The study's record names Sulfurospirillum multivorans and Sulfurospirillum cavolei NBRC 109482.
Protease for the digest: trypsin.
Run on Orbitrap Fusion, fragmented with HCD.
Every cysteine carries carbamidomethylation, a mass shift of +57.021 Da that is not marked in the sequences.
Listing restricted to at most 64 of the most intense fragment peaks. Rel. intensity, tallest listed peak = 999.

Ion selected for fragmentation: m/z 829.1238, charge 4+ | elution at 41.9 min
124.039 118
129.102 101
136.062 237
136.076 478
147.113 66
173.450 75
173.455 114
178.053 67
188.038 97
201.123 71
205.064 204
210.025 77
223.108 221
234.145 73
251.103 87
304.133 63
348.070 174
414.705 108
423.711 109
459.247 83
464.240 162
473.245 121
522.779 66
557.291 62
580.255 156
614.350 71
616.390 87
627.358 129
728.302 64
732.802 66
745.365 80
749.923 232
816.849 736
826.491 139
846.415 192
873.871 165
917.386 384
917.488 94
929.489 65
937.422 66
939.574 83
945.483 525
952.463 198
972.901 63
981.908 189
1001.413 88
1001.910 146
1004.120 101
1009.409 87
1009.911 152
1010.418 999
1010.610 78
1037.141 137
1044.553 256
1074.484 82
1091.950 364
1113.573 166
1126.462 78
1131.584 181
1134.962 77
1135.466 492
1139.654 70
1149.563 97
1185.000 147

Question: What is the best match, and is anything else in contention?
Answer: GM(+15.99)VADRVTVVSYGESNPACTEHNKDCWSK
Est. probability: 0.99

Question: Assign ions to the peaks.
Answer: y1 at 147.113, y2 at 234.145, y4 at 580.255, y7 at 937.422, y8 at 1074.484, y11^2 at 732.802, y13^2 at 816.849, y14^2 at 873.871, y15^2 at 917.386, y16^2 at 981.908, y17^2 at 1010.418, y18^2 at 1091.950, y18^3 at 728.302, y19^2 at 1135.466, y20^2 at 1185.000, y26^3 at 1004.120, y27^3 at 1037.141, b2 at 205.064, b3 at 304.133, b7 at 745.365, b8 at 846.415, b8^2 at 423.711, b9 at 945.483, b9^2 at 473.245, b10 at 1044.553, b10^2 at 522.779, b11 at 1131.584, y1-H2O at 129.102, y16-H2O^2 at 972.901, y17-H2O^2 at 1001.413, y17-NH3^2 at 1001.910, y19-H2O^2 at 1126.462, b8-H2O^2 at 414.705, b9-H2O^2 at 464.240, b11-H2O at 1113.573, b11-H2O^2 at 557.291, a9 at 917.488, int VT at 201.123, int SY-CO at 223.108, int SY at 251.103, imm Y at 136.076

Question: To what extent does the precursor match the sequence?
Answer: Theory gives m/z 829.1222; the error is then +1.9 ppm.

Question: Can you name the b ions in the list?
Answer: b2, b3, b7, b8, b9, b10 and b11.

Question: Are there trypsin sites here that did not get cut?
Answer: 2 altogether: after R6 and K24.